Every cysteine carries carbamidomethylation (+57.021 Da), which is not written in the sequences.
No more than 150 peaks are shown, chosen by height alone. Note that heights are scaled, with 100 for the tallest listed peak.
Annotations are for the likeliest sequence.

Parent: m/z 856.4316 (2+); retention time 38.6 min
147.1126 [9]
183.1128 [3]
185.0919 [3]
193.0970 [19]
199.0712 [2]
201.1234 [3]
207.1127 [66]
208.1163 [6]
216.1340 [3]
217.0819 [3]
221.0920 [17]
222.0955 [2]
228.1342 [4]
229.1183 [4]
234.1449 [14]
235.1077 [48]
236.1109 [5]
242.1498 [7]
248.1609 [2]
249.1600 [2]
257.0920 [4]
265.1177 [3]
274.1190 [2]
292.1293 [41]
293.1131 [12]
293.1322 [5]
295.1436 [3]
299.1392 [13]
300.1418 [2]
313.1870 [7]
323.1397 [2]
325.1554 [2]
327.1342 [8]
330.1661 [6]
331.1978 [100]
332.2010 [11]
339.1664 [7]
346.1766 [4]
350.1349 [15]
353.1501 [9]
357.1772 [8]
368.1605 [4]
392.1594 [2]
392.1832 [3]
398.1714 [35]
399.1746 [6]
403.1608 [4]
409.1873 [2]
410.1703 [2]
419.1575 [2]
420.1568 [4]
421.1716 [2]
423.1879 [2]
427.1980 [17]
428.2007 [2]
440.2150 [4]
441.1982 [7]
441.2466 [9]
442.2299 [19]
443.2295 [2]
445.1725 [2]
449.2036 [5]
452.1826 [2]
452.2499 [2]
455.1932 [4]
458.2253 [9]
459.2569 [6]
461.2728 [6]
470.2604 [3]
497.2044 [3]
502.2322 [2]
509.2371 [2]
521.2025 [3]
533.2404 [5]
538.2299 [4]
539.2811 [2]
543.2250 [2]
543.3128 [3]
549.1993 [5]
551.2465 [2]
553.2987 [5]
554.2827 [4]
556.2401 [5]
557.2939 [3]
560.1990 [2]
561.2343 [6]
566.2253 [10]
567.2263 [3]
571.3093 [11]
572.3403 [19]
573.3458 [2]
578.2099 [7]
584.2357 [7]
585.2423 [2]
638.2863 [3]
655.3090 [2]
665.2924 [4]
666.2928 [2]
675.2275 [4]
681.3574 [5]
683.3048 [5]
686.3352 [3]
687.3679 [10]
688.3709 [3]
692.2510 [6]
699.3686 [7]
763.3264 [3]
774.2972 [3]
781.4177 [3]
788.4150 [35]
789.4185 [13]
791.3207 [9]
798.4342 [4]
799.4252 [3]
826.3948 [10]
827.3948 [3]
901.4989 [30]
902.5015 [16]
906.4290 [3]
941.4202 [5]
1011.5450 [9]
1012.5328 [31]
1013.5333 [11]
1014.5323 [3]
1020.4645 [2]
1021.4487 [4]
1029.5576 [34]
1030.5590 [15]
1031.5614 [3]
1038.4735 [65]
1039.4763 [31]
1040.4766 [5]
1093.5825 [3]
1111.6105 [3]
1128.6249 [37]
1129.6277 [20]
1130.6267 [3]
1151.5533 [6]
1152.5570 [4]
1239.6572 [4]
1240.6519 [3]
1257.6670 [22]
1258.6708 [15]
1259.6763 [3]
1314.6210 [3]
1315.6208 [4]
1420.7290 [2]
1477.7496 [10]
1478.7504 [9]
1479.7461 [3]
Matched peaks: 147.11 = y1 +K; 234.14 = y2 +S; 331.20 = y3 +P; 459.26 = y4 +Q; 572.34 = y5 +L; 687.37 = y6 +D; 788.42 = y7 +T; 901.50 = y8 +L; 1029.56 = y9 +Q; 1128.62 = y10 +V; 1257.67 = y11 +E; 1420.73 = y12 +Y; 1477.75 = y13 +G; 235.11 = b2 +SF; 292.13 = b3 +G; 455.19 = b4 +Y; 584.24 = b5 +E; 683.30 = b6 +V; 216.13 = y2-H2O; 313.19 = y3-H2O; 441.25 = y4-H2O; 442.23 = y4-NH3; 1011.55 = y9-H2O; 1012.53 = y9-NH3; 1239.66 = y11-H2O; 274.12 = b3-H2O; 566.23 = b5-H2O; 665.29 = b6-H2O; 906.43 = b8-H2O; 207.11 = a2; 427.20 = a4; 556.24 = a5; 655.31 = a6; 185.09 = PS internal; 193.10 = GY-CO internal; 199.07 = TD-H2O internal; 201.12 = EV-CO internal; 217.08 = TD internal; 221.09 = GY internal; 228.13 = VQ internal; 229.12 = EV internal; 242.15 = QL internal; 265.12 = YE-CO internal; 293.11 = YE internal; 330.17 = LTD internal; 339.17 = EVQ-H2O internal; 350.13 = GYE internal; 357.18 = EVQ internal; 368.16 = FGY internal; 392.18 = YEV internal; 449.20 = GYEV internal; 458.23 = QLTD internal; 470.26 = EVQL internal; 497.20 = FGYE internal; 208.12 = a2 iso1; 222.10 = GY internal iso1; 236.11 = b2 iso1; 293.13 = b3 iso1; 332.20 = y3 iso1; 428.20 = a4 iso1; 443.23 = y4-NH3 iso1; 567.23 = b5-H2O iso1; 573.35 = y5 iso1; 585.24 = b5 iso1; 666.29 = b6-H2O iso1; 688.37 = y6 iso1; 789.42 = y7 iso1; 902.50 = y8 iso1; 1013.53 = y9-NH3 iso1; 1014.53 = y9-NH3 iso2; 1030.56 = y9 iso1; 1031.56 = y9 iso2; 1129.63 = y10 iso1; 1130.63 = y10 iso2; 1240.65 = y11-H2O iso1; 1258.67 = y11 iso1; 1259.68 = y11 iso2; 1478.75 = y13 iso1; 1479.75 = y13 iso2
Match: SFGYEVQLTDLQPSK
Probability: 99%
Also possible: none in contention
Modifications: none
Chemical formula: C77H118N18O26
Monoisotopic mass: 1710.8465 Da
Share of listed intensity explained: 69%
Bond coverage: 13 of 14
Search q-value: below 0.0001
Protein's organism: Flavobacterium johnsoniae
Neutral mass: 1710.849 Da
Probable co-eluting peptide: SFYYIPDSYDNVTK (2+, m/z 856.40): 248.16 = y2; 398.17 = b3; 461.27 = y4; 561.23 = b4; 826.39 = y7; 941.42 = y8; 1038.47 = y9; 1151.55 = y10; 1314.62 = y11

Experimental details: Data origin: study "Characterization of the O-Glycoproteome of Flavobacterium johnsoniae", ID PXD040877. Species sampled: Flavobacterium johnsoniae UW101. Conditions of this sample: strain: UW101; extract: SDS-PAGE gel bands, trypsin digest. Proteolysis was carried out with trypsin. Note that the instrument was Orbitrap Fusion Lumos.